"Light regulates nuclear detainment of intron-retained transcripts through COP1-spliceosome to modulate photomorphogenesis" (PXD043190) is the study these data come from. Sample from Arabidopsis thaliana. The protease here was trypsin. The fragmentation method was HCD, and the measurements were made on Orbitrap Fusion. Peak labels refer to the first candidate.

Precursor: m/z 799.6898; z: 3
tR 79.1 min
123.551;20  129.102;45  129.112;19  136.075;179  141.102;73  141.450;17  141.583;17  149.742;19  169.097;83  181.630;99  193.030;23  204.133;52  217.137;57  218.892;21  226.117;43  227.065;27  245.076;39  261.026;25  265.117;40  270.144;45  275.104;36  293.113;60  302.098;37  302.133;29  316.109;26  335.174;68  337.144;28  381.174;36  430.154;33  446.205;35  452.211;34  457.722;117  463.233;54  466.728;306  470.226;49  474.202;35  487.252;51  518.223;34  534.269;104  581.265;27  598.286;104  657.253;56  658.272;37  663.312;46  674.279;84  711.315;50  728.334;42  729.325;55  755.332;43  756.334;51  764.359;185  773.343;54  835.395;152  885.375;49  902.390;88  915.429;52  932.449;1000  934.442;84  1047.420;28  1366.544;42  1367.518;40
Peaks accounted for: y2+ +GK 204.133, y3+ +M 335.174, y4+ +Q 463.233, y5+ +A 534.269, y6+ +E 663.312, y7+ +T 764.359, y8+ +A 835.395, y9+ +P 932.449, y9++ 466.728, b4+ 474.202, b6+ +EA 674.279, b7+ +V 773.343, b8+ +E 902.390, b12+ 1366.544, y1-H2O+ 129.102, y4-NH3+ 446.205, y9-NH3+ 915.429, y9-H2O++ 457.722, b6-NH3+ 657.253, b7-H2O+ 755.332, a2+ 217.137, internal PA-CO 141.102, internal PA 169.097, internal DE-H2O 227.065, internal DE 245.076, internal EY-CO 265.117, internal PAT 270.144, internal EY-H2O 275.104, internal EY 293.113, internal EDG 302.098, internal ATE 302.133, internal NDEA 430.154, internal PATEA 470.226, internal PATEAQ 598.286, Imm-Y 136.075
First choice: MLNDEAVEYEDGVPATEAQMGK (99%)
PTMs: none
Calculated monoisotopic mass: 2396.0512 Da
Error: -1.5 ppm
Matched intensity: 78%
Backbone bonds with an ion: 13 of 21
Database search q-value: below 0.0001
Residues whose order the peaks leave open: M1-D4, E5-A6, Y9-G12, G21-K22